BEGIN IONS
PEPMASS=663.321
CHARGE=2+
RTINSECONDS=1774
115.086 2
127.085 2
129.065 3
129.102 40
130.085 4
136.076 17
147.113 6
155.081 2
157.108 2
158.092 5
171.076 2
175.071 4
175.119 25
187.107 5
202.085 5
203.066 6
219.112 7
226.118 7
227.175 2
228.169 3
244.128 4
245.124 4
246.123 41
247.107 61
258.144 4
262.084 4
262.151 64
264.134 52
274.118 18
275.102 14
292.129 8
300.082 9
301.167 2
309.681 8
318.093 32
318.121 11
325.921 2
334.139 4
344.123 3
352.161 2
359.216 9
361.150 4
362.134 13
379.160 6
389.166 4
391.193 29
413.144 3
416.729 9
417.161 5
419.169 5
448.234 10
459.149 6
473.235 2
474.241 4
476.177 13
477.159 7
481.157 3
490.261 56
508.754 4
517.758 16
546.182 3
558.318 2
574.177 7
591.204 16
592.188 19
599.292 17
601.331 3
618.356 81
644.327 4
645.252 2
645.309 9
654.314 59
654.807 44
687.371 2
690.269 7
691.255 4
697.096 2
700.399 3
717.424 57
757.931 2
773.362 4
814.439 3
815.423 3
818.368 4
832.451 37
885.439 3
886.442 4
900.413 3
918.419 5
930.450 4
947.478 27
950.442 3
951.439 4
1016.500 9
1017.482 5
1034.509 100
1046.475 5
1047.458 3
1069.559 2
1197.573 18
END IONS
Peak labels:
ion	m/z
y1 +R	175.119
y2 +S	262.151
y3 +E	391.193
y4 +V	490.261
y5 +K	618.356
y5^2	309.681
y6 +V	717.424
y6^2	359.216
y7 +D	832.451
y7^2	416.729
y8 +D	947.478
y8^2	474.241
y9 +S	1034.509
y9^2	517.758
y10 +Y	1197.573
y10^2	599.292
b2 +QY	292.129
b3 +S	379.160
y1-H2O	157.108
y1-NH3	158.092
y2-NH3	245.124
y4-NH3	473.235
y5-NH3	601.331
y5-NH3^2	301.167
y6-NH3	700.399
y7-H2O	814.439
y7-NH3	815.423
y8-NH3	930.450
y9-H2O	1016.500
y9-NH3	1017.482
y9-H2O^2	508.754
b2-H2O	274.118
b2-NH3	275.102
b3-H2O	361.150
b3-NH3	362.134
b4-H2O	476.177
b4-NH3	477.159
b5-H2O	591.204
b5-NH3	592.188
b6-H2O	690.269
b6-NH3	691.255
b7-H2O	818.368
b8-NH3	918.419
b9-H2O	1046.475
b9-NH3	1047.458
a2	264.134
precursor-H2O^2	654.314
precursor-NH3^2	654.807
internal-SD-CO	175.071
internal-SD	203.066
internal-VK	228.169
internal-SDD-H2O	300.082
internal-SDD	318.093
internal-SDDV	417.161
internal-YSDD	481.157
imm Y	136.076
Matches: {"QYSDDVKVESR": "firm"}
PTMs: none
Formula: C55H88N16O22
From protein: Collagen alpha-3(VI) chain (COL6A3, P12111)
Position in protein: 879-889

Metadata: This sample is of Homo sapiens origin. Recorded for this sample: clinical group: histologically normal; time: adult; material: gallbladder; extract: basic reversed-phase peptide fractionation; method: basic reversed-phase fractionation, LTQ Orbitrap Elite; fraction: 11. Precursors were fragmented using HCD.